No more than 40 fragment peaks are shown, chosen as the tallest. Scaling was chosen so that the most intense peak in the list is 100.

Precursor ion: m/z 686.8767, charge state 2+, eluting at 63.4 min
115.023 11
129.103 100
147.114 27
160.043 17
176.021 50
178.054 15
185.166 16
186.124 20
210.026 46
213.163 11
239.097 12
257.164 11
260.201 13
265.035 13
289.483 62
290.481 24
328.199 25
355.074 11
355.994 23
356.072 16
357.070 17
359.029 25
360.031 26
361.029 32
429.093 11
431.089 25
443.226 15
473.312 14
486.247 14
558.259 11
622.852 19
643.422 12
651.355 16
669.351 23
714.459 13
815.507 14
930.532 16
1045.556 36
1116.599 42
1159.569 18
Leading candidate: AGKADDTAAVAAALK - 0.99
Calculated mass: 1371.7358 Da; Precursor error: +2.2 ppm; Bond coverage: 12 of 14; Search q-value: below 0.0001; Precursor neutral mass: 1371.739 Da; Residues the ladder does not order: A9-V10
What each peak is: 129.103 y1-H2O; 147.114 y1; 257.164 b3; 260.201 y2; 328.199 b4; 443.226 b5; 473.312 y5; 486.247 b11++; 558.259 b6; 622.852 y13++; 643.422 y7; 651.355 y14++; 714.459 y8; 815.507 y9; 930.532 y10; 1045.556 y11; 1116.599 y12

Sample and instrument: The digest was prepared with trypsin. Mass spectrometer: Q Exactive.